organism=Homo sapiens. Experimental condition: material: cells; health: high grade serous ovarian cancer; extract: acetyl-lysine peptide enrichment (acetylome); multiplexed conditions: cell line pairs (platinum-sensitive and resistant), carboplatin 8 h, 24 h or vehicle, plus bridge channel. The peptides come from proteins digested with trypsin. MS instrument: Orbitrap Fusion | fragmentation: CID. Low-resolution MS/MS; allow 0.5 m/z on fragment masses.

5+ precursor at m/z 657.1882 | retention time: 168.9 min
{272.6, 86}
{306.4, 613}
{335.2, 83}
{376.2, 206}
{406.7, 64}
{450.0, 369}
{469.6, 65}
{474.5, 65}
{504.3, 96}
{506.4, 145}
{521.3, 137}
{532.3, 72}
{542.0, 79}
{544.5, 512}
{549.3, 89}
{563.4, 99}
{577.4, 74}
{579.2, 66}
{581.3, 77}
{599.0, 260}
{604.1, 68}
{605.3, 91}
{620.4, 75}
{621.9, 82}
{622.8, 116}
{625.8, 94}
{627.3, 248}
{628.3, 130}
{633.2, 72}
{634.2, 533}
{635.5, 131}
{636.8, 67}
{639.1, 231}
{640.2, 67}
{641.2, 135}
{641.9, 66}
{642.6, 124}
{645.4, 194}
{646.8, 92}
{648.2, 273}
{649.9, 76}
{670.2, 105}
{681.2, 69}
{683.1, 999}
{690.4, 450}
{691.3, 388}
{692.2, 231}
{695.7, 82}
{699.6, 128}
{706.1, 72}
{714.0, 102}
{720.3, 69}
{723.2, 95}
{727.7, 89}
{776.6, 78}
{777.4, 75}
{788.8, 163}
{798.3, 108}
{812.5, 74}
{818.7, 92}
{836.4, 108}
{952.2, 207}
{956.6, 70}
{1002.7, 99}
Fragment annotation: y6++ = 450.0, y7++ = 506.4, y8++ = 542.0, y3 = 544.5, y16+++ = 634.2, b4 = 699.6, b5 = 812.5, b16++ = 952.2, b7 = 956.6
Top candidate: [TMT6plex]-NLLEISGPETVPLPNVPSIALPSK[Acetyl]PAK[TMT6plex], 90%
Molecular formula: C145[13C]8H255N33[15N]2O43; Monoisotopic mass: 3280.9052 Da; Mass error: -0.2 ppm; Share of listed intensity explained: 21%; Bond coverage: 9 of 26; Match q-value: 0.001; Protein: Charged multivesicular body protein 4b (CHMP4B, Q9H444); Neutral mass: 3280.905 Da; Order not shown by the fragments: N1-E4, S6-G7, P8-V11, P12-V16, P17-I19, P22-K24, P25-K27